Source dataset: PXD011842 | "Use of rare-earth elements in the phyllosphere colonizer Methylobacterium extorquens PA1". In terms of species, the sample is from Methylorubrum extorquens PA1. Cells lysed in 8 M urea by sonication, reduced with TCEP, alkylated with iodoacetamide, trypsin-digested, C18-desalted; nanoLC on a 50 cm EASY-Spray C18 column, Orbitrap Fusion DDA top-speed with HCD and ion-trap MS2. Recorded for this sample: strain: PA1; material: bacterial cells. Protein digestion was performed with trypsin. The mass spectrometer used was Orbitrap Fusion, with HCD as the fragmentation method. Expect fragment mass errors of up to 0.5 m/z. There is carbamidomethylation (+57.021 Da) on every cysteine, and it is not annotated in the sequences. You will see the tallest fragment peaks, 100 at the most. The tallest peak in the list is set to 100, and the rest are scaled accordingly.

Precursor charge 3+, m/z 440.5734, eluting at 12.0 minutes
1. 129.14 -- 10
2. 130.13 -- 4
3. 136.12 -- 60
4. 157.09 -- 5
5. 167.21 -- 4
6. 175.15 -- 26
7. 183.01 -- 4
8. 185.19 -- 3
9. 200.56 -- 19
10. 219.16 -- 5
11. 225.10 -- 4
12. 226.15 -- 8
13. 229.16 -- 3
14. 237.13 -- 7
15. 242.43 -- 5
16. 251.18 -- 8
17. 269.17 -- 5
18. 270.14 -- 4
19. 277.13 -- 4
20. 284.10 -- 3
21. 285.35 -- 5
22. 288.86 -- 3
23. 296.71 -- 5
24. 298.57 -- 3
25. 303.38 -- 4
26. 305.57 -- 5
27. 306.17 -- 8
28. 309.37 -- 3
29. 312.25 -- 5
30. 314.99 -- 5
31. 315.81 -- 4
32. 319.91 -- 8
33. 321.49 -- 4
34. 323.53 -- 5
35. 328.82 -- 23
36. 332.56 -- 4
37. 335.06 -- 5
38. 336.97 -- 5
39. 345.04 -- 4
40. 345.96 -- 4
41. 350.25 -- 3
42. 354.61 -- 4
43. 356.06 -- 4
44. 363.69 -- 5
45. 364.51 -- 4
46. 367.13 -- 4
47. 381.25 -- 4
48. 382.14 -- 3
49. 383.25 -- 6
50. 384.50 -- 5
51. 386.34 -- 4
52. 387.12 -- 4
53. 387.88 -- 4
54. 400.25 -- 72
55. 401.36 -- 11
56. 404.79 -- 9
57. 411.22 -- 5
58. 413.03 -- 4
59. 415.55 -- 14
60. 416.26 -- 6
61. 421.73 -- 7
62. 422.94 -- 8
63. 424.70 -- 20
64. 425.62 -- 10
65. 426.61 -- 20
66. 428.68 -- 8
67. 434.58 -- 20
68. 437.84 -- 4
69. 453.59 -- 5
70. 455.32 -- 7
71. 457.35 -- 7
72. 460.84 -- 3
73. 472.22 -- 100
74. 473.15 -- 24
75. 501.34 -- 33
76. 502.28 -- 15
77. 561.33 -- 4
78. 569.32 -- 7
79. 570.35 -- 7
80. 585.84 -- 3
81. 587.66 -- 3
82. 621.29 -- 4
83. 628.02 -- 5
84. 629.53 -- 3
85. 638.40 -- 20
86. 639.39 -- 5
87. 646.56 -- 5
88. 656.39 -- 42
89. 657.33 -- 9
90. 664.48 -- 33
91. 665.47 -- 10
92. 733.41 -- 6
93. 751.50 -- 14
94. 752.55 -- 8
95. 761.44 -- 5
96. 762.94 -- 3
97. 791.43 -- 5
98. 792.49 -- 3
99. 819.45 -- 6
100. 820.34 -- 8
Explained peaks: 129.14 a1, 136.12 imm(Y), 175.15 y1, 251.18 y4^2 or y6^3, 319.91 b6-H2O^2, 328.82 b6^2, 400.25 y3, 401.36 y3 isotope, 424.70 y7^2, 434.58 precursor-H2O^3, 472.22 b4, 473.15 b4 isotope, 501.34 y4, 502.28 y4 isotope, 569.32 b5, 638.40 b6-H2O, 639.39 b6-H2O isotope, 656.39 b6, 657.33 b6 isotope, 664.48 y5, 665.47 y5 isotope, 751.50 y6, 752.55 y6 isotope, 819.45 b7
Peptide matches:
1. RISDPSYTPKR, probability 0.99
Modified residues: none
Precursor error: -0.7 ppm
Intensity explained: 59%
Bonds covered: 6 of 10
Precursor neutral mass: 1318.698 Da
Order not fixed by the main ion series: R1-D4, P9-K10